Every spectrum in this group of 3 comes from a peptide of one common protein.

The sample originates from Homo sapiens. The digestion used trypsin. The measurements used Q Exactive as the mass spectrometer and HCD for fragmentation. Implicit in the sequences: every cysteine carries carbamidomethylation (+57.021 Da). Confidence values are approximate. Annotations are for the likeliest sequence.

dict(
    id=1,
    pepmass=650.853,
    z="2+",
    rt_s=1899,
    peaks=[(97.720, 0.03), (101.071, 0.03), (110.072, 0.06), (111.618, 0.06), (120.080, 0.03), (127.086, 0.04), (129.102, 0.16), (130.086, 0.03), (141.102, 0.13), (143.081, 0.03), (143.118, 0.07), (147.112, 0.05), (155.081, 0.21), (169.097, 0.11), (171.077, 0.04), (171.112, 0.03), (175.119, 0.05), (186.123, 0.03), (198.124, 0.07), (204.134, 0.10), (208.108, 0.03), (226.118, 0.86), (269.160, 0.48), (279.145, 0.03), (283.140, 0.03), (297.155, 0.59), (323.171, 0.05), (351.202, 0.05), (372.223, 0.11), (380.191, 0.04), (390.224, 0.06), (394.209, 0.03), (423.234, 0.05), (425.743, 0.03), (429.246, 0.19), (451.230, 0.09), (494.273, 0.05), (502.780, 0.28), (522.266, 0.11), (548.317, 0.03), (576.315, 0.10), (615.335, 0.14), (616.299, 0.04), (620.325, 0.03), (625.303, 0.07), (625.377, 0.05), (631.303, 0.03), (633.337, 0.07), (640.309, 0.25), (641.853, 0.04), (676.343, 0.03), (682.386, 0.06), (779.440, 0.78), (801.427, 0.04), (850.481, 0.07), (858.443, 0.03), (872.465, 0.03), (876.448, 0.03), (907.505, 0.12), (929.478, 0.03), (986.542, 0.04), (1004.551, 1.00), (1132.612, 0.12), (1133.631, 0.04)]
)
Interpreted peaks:
147.112 y1 +K
204.134 y2 +G
372.223 y4 +PA
429.246 y5 +G
682.386 y8 +GPV
779.440 y9 +P
390.224 y9 2+
850.481 y10 +A
425.743 y10 2+
907.505 y11 +G
1004.551 y12 +P
502.780 y12 2+
1132.612 y14 +GA
615.335 y15 2+ +P
169.097 b2 +AP
226.118 b3 +G
297.155 b4 +A
394.209 b5 +P
451.230 b6 +G
522.266 b7 +A
676.343 b9 +PG
872.465 b11 +PV
929.478 b12 +G
129.102 y1-H2O
130.086 y1-NH3
186.123 y2-H2O
208.108 b3-H2O
279.145 b4-H2O
141.102 a2
198.124 a3
269.160 a4
423.234 a6
494.273 a7
641.853 parent-H2O 2+
127.086 internal-PG-CO
155.081 internal-PG
283.140 internal-GAPG
323.171 internal-PGAP
351.202 internal-PGPV
380.191 internal-PGAPG
Call: APGAPGAPGPVGPAGK
Confidence: 0.99

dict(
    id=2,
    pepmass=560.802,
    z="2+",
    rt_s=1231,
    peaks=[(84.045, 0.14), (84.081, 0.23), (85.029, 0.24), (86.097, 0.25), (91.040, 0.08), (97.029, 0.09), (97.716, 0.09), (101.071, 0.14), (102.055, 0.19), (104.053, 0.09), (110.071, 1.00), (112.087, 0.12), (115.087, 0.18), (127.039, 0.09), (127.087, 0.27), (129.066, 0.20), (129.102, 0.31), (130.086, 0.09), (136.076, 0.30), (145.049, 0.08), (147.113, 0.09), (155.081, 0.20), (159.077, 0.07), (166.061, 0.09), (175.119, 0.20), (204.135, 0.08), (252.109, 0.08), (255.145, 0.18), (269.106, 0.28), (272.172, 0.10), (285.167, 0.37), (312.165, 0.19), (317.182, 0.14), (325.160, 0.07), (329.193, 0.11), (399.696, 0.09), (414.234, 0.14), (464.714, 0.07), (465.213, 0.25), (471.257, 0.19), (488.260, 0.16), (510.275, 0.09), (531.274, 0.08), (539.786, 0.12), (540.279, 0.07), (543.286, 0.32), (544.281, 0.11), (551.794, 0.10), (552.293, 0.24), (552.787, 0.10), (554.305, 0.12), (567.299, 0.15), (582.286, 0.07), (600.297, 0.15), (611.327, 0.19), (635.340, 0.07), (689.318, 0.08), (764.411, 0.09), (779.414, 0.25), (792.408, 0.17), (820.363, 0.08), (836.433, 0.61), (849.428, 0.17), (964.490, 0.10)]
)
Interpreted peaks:
175.119 y1 +R
272.172 y2 +P
329.193 y3 +G
554.305 y5 +PQ
611.327 y6 +G
779.414 y8 +PA
836.433 y9 +G
129.066 b2 +GA
285.167 b3 +R
510.275 b6 +GPA
567.299 b7 +G
792.408 b9 +PQ
849.428 b10 +G
255.145 y2-NH3
312.165 y3-NH3
488.260 y10-NH3 2+
325.160 b4-NH3
101.071 a2
764.411 a9
551.794 parent-H2O 2+
552.293 parent-NH3 2+
84.045 imm(Q-NH3)
112.087 imm(R-NH3)
Call: GARGPAGPQGPR
Confidence: 0.99

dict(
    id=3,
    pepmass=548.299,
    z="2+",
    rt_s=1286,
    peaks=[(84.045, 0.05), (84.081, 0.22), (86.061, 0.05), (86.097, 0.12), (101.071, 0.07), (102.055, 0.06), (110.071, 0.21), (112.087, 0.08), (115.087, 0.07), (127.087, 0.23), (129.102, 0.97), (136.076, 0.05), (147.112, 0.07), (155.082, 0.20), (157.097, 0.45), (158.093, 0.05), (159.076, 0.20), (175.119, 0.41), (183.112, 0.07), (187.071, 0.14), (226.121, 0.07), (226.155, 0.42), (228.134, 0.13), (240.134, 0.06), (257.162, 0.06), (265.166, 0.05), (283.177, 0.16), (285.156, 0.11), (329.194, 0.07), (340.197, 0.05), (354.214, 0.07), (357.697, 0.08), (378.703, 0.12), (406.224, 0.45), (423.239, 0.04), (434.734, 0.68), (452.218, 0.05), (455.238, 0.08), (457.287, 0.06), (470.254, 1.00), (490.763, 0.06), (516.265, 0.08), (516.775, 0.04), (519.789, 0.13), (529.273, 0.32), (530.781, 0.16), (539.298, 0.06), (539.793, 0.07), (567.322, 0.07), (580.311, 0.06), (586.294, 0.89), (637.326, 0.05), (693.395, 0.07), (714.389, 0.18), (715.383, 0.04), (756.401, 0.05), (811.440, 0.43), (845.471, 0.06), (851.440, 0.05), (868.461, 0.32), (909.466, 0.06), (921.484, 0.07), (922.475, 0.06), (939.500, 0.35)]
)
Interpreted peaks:
175.119 y1 +R
529.273 y5
586.294 y6 +G
714.389 y7 +K
357.697 y7 2+
811.440 y8 +P
406.224 y8 2+
868.461 y9 +G
434.734 y9 2+
939.500 y10 +A
470.254 y10 2+
519.789 y11 2+ +V
157.097 b2 +GV
228.134 b3 +A
285.156 b4 +G
567.322 b7 +PKG
921.484 b11
158.093 y1-NH3
851.440 y9-NH3
922.475 y10-NH3
129.102 a2
257.162 a4
539.298 parent-H2O 2+
127.087 internal-GP-CO
155.082 internal-GP
159.076 internal-GE-CO
187.071 internal-GE
226.121 internal-AGP
226.155 internal-PK
283.177 internal-GPK
340.197 internal-GPKG
354.214 internal-AGPK
84.045 imm(E-H2O)
84.081 imm(K-NH3)
102.055 imm(E)
112.087 imm(R-NH3)
Call: GVAGPKGPAGER
Confidence: 0.99

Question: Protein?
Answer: Collagen alpha-1(I) chain (COL1A1, P02452).

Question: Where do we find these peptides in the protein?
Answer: GVAGPKGPAGER (500-511), APGAPGAPGPVGPAGK (1047-1062), GARGPAGPQGPR (1082-1093).

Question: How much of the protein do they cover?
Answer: 40 of 1464 residues covered (3%).